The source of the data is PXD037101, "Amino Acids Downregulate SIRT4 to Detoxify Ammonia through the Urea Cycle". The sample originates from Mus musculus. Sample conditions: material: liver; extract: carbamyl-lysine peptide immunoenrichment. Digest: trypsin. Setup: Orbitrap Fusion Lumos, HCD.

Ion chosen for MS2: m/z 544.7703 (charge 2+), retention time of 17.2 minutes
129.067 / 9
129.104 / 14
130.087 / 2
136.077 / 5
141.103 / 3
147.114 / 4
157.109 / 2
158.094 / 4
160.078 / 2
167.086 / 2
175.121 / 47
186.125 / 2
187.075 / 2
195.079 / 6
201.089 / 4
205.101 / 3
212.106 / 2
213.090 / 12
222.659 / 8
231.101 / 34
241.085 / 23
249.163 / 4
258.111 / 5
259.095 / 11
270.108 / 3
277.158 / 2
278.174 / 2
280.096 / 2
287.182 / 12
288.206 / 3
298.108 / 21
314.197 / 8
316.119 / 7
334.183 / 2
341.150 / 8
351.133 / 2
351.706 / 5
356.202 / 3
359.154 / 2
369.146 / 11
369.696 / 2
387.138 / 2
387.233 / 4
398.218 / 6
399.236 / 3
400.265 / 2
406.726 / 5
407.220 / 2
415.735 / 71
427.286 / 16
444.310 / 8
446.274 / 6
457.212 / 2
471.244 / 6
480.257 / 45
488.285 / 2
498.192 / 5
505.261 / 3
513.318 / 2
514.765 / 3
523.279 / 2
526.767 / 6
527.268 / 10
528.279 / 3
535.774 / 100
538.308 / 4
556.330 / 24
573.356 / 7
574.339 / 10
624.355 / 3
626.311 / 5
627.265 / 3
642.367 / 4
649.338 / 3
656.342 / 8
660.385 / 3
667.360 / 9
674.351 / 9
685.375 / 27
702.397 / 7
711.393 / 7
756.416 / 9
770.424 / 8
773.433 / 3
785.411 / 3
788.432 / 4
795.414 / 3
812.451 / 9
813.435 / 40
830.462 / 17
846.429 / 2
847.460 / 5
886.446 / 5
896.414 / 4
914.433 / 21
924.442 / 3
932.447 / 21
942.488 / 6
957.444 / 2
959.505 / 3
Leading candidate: EEGAEELRR, probability 0.99
Modifications: none | Monoisotopic mass: 1087.5258 Da | Precursor error: +0.2 ppm | Bond coverage: 7 of 8 | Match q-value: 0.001 | Protein: Cis-retinol/3alpha hydroxysterol short-chain dehydrogenase-like protein (Rdh16f2, Q8K3M1) | Location: 63-71 | Neutral mass: 1087.526 Da | Stretches of unproven order: L7-R8
Matched peaks: y1 (175.121), y3 (444.310), y4 (573.356), y4 2+ (287.182), y5 (702.397), y5 2+ (351.706), y6 (773.433), y7 (830.462), y7 2+ (415.735), y8 (959.505), y8 2+ (480.257), b2 (259.095), b3 (316.119), b8 (914.433), y1-NH3 (158.094), y2-NH3 (314.197), y3-NH3 (427.286), y4-NH3 (556.330), y4-H2O 2+ (278.174), y5-NH3 (685.375), y6-NH3 (756.416), y7-H2O (812.451), y7-NH3 (813.435), y7-H2O 2+ (406.726), y7-NH3 2+ (407.220), y8-NH3 (942.488), y8-H2O 2+ (471.244), b2-H2O (241.085), b3-H2O (298.108), b4-H2O (369.146), b5-H2O (498.192), b8-H2O (896.414), a2 (231.101), a8 (886.446), p-H2O 2+ (535.774), int GA (129.067), int EG (187.075), int AE (201.089), int EGA (258.111)